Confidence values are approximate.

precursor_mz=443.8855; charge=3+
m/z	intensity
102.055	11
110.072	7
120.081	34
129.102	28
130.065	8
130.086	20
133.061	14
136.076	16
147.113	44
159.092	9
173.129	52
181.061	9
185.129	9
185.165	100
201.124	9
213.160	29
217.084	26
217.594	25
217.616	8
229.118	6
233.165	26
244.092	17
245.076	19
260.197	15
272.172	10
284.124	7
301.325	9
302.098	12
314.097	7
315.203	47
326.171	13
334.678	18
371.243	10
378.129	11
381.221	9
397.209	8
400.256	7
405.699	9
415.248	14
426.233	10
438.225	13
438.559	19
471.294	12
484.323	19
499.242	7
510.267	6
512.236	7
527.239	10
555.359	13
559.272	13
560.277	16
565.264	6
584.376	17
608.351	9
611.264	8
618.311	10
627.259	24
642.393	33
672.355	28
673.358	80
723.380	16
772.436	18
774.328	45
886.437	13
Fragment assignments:
y1 147.113
y5 608.351
y6 723.380
y7 886.437
y9++ 565.264
b2 201.124
y1-H2O 129.102
y1-NH3 130.086
y8-NH3++ 499.242
a2 173.129
imm. F 120.081
imm. Y 136.076
Best hit: SLDQYDFSRAK
Conf.: 99%
Modifications: none | Error: -1.1 ppm | Share of listed intensity explained: 22% | Bond coverage: 5 of 10 | From protein: Calmodulin-regulated spectrin-associated protein 3 (Camsap3, Q80VC9) | Position in protein: 23-33 | Measured neutral mass: 1328.635 Da

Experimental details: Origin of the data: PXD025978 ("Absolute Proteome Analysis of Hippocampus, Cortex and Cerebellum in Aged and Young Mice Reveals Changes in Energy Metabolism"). Sample organism: Mus musculus. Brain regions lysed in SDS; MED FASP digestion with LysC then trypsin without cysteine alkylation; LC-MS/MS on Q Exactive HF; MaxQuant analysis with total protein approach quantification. The protease used was trypsin. Spectra were recorded on Q Exactive HF using HCD fragmentation.